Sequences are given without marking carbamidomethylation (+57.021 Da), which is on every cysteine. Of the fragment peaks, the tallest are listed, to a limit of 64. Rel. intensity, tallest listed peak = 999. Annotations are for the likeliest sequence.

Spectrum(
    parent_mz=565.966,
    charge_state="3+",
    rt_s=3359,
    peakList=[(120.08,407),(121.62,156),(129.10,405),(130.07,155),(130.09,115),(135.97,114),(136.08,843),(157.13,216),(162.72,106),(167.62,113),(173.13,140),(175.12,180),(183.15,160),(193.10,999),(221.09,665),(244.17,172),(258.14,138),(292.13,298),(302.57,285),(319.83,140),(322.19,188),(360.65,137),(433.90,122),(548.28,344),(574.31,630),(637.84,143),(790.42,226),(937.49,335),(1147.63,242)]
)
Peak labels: {"y1 +R": 175.12, "y2 +F": 322.19, "y4 +PE": 548.28, "y6 +NK": 790.42, "y7 +F": 937.49, "y9 +PL": 1147.63, "y9(2+)": 574.31, "b2 +GY": 221.09, "b3 +A": 292.13, "a2": 193.10, "internal LGS": 258.14, "immonium F": 120.08, "immonium Y": 136.08}
Sequence: GYALGSPLFNKPEFR (near certain)
Calculated mass: 1694.8780 Da
Explained intensity: 67%
Observed mass: 1694.876 Da
Residues whose order the peaks leave open: G1-Y2, L4-S6, P7-L8, N10-K11, P12-E13

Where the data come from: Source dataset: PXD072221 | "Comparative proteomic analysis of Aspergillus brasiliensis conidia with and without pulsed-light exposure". The sample was obtained from Aspergillus brasiliensis CBS 101740. Experimental condition: strain: CBS 101740; material: conidia; treatment: untreated control; dose: 0 J/cm2. The protein sample was treated with trypsin for digestion. Mass spectrometer used: Q Exactive HF.